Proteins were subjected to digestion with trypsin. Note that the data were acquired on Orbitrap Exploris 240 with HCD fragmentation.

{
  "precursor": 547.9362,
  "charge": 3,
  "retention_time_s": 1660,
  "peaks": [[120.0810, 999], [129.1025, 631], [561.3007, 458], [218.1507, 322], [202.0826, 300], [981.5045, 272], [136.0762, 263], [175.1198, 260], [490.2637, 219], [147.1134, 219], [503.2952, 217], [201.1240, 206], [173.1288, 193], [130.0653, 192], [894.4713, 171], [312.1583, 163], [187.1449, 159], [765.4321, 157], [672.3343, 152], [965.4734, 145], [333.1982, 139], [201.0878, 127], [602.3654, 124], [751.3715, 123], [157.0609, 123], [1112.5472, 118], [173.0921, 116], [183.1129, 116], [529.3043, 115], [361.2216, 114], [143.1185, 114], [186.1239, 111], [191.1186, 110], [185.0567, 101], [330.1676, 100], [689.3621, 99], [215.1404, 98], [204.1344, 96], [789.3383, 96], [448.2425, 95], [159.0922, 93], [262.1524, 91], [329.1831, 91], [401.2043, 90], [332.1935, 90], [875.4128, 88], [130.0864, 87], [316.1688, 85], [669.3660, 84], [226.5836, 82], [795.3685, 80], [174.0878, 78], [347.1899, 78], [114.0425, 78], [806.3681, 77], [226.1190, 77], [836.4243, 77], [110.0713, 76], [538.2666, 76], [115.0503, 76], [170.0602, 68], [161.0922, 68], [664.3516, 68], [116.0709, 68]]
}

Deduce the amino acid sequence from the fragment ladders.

Neutral precursor mass: 1640.787 Da, from m/z 547.9362 at charge 3+.

Beginning at water plus a proton (19.018), read the y ions from the C-terminus:
y1 175.1198: +156.1020 = R
y2 262.1524: +87.0326 = S
y3 361.2216: +99.0692 = V
y4 490.2637: +129.0421 = E
y5 561.3007: +71.0370 = A
y6 689.3621: +128.0614 = Q
y7 836.4243: +147.0622 = F
y8 965.4734: +129.0491 = E
y9 1112.5472: +147.0738 = F
Beyond the last y ion, up to the whole peptide (MH+): 529.25 = a gap, left open

b ions in order from the N-terminus, measured from a proton (1.007):
b2 202.0826: +201.0753 = perhaps N + S (order unknown)
b? 806.3681: +604.2855 = a gap, left open

Across the two ladders, b 202.0826 to the complement of y 1112.5472: 328.17 = a gap, left open

Sequence with mass gaps: {201.0753}{328.17}FEFQAEVSR.

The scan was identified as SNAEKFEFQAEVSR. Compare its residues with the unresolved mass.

201.0753 Da is SN, whose residues add up to 201.075.
328.17 Da is AEK, whose residues add up to 328.175.
Calculated mass 1640.779 Da; observed 1640.787 Da.

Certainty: 0.99
What each peak is:
Imm-F 120.0810
a2 174.0878
y1 175.1198
b2-17 185.0567
b2 202.0826
y2 262.1524
int. AEK 329.1831
y3 361.2216
y4 490.2637
y5 561.3007
y6-17 672.3343
y6 689.3621
b7-17 789.3383
b7 806.3681
y7 836.4243
y8 965.4734
y9 1112.5472